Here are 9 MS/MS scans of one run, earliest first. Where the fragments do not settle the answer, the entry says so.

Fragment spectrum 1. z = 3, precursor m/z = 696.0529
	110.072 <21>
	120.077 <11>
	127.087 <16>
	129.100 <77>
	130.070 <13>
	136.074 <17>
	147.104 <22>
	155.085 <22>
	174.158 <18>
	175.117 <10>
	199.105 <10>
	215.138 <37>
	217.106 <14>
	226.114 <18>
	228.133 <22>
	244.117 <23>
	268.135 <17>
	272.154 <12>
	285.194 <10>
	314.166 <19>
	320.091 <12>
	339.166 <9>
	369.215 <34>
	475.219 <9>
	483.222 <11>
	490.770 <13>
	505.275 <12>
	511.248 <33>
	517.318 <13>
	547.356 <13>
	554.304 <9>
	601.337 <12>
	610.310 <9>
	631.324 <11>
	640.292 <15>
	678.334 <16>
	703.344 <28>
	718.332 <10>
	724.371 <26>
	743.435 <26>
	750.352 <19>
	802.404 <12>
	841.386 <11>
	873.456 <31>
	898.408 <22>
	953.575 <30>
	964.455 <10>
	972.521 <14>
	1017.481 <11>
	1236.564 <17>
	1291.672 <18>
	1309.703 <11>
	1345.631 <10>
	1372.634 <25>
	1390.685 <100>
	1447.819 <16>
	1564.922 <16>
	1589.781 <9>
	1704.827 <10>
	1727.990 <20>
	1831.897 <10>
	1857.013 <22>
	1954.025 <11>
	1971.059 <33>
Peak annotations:
* 136.074 = Y immonium
* 228.133 = b2
* 339.166 = b3-H2O
* 743.435 = y6
* 953.575 = y8
* 1447.819 = y12-H2O
* 1564.922 = y13
* 1727.990 = y14
* 1857.013 = y15
* 1954.025 = y16-NH3
* 1971.059 = y16
Proposed peptide: INEYVQQQKPIPEELKK at M+2
ID confidence: 0.65

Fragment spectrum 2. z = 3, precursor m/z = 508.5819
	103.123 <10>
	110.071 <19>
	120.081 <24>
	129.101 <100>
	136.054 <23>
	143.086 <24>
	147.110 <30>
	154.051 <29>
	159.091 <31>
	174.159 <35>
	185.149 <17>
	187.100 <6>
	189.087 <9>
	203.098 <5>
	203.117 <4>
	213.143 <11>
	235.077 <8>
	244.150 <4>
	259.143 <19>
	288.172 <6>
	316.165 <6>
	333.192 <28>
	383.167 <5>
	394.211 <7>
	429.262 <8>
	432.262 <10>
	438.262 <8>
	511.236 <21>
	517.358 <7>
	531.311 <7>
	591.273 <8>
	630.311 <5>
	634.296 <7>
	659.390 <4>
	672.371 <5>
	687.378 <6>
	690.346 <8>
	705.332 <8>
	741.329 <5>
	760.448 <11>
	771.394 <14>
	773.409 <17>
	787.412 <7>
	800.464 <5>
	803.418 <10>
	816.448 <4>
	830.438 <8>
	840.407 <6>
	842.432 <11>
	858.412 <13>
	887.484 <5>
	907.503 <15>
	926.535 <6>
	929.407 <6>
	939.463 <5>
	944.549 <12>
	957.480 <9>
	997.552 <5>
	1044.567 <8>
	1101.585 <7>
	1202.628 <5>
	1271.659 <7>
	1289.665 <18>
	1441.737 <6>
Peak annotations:
* 110.071 = H immonium
* 120.081 = F immonium
* 129.101 = y1-H2O
* 147.110 = y1
* 159.091 = W immonium
* 235.077 = b2
* 316.165 = y2-NH3
* 333.192 = y2
* 383.167 = int(STGH)
* 432.262 = y3
* 659.390 = y5
* 907.503 = y7
* 929.407 = b9-CH4SO
* 1044.567 = y8
* 1101.585 = y9
* 1202.628 = y10
* 1271.659 = y11-H2O
* 1289.665 = y11
Proposed peptide: SM[Oxidation]STGHFTQVVWK
ID confidence: 0.99
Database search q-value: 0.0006 | Residues whose order the peaks leave open: S1-M2, F7-T8, Q9-V10

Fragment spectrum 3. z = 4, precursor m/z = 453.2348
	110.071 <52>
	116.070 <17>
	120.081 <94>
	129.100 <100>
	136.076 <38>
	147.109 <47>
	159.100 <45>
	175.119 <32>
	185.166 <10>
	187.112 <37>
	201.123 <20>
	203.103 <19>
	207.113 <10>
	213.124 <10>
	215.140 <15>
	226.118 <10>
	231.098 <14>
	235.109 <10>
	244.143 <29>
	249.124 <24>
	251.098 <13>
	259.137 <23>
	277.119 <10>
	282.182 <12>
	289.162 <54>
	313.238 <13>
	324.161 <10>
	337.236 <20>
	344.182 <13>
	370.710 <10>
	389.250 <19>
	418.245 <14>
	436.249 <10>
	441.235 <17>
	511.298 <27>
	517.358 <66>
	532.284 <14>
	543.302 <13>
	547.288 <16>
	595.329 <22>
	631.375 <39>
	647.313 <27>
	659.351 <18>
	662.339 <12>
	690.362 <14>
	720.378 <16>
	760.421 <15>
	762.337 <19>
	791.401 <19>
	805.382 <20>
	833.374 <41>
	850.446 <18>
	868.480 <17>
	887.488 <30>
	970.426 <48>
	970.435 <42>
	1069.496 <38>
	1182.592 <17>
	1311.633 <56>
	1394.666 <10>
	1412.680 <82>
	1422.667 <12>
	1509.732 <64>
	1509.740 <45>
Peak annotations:
* 110.071 = H immonium
* 175.119 = y1
* 282.182 = b3-H2O
* 289.162 = y2
* 324.161 = y5++
* 344.182 = int(TEL)
* 441.235 = int(LPTE)
* 532.284 = y4
* 647.313 = y5
* 762.337 = y6
* 833.374 = y7
* 970.435 = y8
* 1069.496 = y9
* 1182.592 = y10
* 1311.633 = y11
* 1394.666 = y12-H2O
* 1412.680 = y12
* 1509.732 = y13
Proposed peptide: VSLPTELVHADDKDNR at M+1
ID confidence: 0.99
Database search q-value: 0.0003 | Residues whose order the peaks leave open: V1-L3, K13-D14

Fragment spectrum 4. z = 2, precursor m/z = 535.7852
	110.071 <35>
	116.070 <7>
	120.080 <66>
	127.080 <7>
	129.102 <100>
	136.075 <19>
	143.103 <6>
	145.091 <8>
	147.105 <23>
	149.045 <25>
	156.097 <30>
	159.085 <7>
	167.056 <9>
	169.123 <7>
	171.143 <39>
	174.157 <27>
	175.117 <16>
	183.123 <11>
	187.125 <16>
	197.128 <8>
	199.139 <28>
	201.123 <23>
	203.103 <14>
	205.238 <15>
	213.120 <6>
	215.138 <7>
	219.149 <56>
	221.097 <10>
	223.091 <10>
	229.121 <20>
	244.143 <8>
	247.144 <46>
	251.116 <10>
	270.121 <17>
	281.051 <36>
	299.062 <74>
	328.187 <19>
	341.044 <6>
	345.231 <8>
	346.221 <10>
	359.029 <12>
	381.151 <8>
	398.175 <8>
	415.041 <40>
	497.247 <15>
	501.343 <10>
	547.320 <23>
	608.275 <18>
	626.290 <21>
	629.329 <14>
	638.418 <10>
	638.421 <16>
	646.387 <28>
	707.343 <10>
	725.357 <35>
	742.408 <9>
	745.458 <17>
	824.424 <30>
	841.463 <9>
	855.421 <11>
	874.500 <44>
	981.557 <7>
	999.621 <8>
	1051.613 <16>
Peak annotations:
* 110.071 = H immonium
* 120.080 = F immonium
* 219.149 = a2
* 247.144 = b2
* 270.121 = y3
* 328.187 = int(VVE)
* 381.151 = y4-NH3
* 398.175 = y4
* 497.247 = y5
* 608.275 = y6-H2O
* 626.290 = y6
* 707.343 = y7-H2O
* 725.357 = y7
* 824.424 = y8
Proposed peptide: VFVVEVQGGH
ID confidence: 0.99
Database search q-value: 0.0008 | Residues whose order the peaks leave open: V1-F2, G8-H10

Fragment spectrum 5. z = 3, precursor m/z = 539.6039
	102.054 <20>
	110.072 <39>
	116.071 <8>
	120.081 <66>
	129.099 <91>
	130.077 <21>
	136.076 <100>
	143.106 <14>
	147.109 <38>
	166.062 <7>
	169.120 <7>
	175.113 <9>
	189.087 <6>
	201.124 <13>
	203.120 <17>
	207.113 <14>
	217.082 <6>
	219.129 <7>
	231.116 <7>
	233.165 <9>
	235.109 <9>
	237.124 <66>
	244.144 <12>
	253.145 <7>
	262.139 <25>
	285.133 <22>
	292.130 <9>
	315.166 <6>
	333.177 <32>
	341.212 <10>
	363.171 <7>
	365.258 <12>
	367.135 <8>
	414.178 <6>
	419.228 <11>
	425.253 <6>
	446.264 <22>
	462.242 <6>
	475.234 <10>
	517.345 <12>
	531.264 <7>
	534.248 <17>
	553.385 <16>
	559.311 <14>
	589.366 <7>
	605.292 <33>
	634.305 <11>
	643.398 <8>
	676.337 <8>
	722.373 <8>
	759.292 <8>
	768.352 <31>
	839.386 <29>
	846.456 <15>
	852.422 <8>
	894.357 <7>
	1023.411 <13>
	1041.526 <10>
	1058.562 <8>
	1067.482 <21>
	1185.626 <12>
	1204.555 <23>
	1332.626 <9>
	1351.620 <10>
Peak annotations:
* 136.076 = Y immonium
* 292.130 = b3
* 315.166 = y3-NH3
* 363.171 = b4
* 419.228 = y4
* 462.242 = b5
* 534.248 = y5
* 605.292 = y6
* 768.352 = y7
* 839.386 = y8
Proposed peptide: GAYAVTTIAYADSQGK at M+1
ID confidence: 0.99
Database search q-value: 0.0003 | Residues whose order the peaks leave open: G1-Y3, T6-I8, S13-K16

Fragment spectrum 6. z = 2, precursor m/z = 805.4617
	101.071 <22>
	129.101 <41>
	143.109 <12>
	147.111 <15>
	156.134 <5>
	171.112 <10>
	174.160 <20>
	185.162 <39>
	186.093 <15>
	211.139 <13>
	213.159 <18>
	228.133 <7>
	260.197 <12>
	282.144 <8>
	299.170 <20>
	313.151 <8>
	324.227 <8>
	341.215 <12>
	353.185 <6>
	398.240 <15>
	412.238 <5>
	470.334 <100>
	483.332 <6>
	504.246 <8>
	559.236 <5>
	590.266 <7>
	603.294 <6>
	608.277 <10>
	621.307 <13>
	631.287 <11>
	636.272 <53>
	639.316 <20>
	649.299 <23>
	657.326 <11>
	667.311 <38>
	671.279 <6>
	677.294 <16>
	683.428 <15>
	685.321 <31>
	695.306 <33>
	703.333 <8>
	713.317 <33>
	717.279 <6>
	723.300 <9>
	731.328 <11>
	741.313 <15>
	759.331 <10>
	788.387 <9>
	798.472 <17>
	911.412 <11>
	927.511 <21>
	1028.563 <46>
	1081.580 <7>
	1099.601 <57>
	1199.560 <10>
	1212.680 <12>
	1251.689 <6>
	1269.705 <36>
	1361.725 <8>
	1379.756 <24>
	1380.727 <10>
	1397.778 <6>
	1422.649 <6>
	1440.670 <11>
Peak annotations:
* 101.071 = Q immonium
* 129.101 = y1-H2O
* 147.111 = y1
* 171.112 = int(GL)
* 213.159 = b2
* 228.133 = int(VQ)
* 260.197 = y2
* 299.170 = int(QGL)
* 324.227 = int(PLI)
* 341.215 = b3
* 398.240 = b4
* 470.334 = y4
* 798.472 = y7
* 927.511 = y8
* 1028.563 = y9
* 1081.580 = y10-H2O
* 1099.601 = y10
* 1212.680 = y11
* 1251.689 = y12-H2O
* 1269.705 = y12
* 1379.756 = y13-H2O
* 1380.727 = y13-NH3
Proposed peptide: LVQGLATENN[Deamidated]VPLIK
ID confidence: 0.50
Next best: LVQGLATEN[Deamidated]NVPLIK 0.50

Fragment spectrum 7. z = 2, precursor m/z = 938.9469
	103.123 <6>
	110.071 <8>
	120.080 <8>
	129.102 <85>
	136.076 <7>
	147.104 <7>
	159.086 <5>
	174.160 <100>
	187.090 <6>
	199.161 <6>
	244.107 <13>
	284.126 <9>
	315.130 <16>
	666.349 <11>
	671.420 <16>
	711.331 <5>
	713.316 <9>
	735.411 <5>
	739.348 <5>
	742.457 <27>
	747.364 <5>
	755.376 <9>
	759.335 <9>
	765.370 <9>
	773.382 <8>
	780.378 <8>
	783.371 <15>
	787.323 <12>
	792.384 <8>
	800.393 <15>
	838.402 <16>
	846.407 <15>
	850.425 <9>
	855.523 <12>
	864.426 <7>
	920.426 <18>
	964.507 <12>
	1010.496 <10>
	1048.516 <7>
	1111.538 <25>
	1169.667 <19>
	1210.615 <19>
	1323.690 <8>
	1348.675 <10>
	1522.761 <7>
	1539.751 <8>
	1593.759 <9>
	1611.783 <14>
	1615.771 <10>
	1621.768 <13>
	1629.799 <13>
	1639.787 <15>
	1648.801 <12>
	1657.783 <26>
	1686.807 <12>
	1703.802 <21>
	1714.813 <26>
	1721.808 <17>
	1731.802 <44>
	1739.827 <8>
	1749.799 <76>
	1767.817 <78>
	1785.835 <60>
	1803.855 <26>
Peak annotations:
* 120.080 = F immonium
* 666.349 = y6
* 800.393 = y15-H2O++
* 838.402 = y8
* 1010.496 = y10
* 1111.538 = y11
* 1210.615 = y12
* 1323.690 = y13
Proposed peptide: GEAFM[Oxidation]IVTATGDSTFVGR at M+2
ID confidence: 0.65

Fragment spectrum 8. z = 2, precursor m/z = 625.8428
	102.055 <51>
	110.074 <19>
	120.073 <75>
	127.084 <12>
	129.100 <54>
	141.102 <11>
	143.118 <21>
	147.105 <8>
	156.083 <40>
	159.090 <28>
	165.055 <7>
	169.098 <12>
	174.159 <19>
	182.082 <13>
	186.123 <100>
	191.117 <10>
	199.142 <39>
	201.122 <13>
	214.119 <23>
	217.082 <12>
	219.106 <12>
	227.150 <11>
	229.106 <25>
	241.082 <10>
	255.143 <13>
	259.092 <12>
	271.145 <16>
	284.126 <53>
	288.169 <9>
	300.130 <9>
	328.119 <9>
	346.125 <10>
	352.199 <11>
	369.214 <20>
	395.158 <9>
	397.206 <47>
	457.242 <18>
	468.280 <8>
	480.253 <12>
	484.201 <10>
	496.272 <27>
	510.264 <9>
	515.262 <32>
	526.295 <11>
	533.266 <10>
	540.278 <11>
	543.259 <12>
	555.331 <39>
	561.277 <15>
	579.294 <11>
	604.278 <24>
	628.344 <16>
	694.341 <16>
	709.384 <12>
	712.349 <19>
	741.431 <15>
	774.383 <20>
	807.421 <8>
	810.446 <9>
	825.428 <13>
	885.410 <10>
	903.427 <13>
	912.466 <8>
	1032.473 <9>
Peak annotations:
* 110.074 = H immonium
* 182.082 = y1
* 352.199 = b3
* 515.262 = b4
* 526.295 = b9-H2O++
* 628.344 = b5
* 741.431 = b6
* 810.446 = b7-H2O
Proposed peptide: TIHYILSQLY
ID confidence: 0.80

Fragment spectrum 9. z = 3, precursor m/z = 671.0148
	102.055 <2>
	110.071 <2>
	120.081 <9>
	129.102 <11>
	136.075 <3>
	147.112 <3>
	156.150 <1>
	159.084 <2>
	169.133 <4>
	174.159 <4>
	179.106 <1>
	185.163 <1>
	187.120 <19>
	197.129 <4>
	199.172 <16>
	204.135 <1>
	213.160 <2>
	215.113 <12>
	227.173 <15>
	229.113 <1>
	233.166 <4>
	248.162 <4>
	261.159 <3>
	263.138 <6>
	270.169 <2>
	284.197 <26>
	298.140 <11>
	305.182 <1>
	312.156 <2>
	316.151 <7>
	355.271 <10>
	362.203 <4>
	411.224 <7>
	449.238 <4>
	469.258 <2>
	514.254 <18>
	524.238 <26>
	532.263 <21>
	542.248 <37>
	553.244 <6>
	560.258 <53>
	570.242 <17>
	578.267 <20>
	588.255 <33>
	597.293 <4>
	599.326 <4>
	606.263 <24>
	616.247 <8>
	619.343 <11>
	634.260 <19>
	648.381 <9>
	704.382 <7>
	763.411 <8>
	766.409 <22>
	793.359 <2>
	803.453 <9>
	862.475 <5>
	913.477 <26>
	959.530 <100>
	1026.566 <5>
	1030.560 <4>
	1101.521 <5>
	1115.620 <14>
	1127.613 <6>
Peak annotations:
* 120.081 = F immonium
* 129.102 = y1-H2O
* 147.112 = y1
* 233.166 = a2
* 248.162 = y2
* 261.159 = b2
* 704.382 = y6
* 793.359 = b7
* 803.453 = y7
* 1030.560 = y9
Proposed peptide: FISM[Oxidation]PSNVSNIVDLLDTK at M+2
ID confidence: 0.55
Next best: FISMP[Oxidation]SNVSNIVDLLDTK at M+2 0.10

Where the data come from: Cleavage enzyme: trypsin.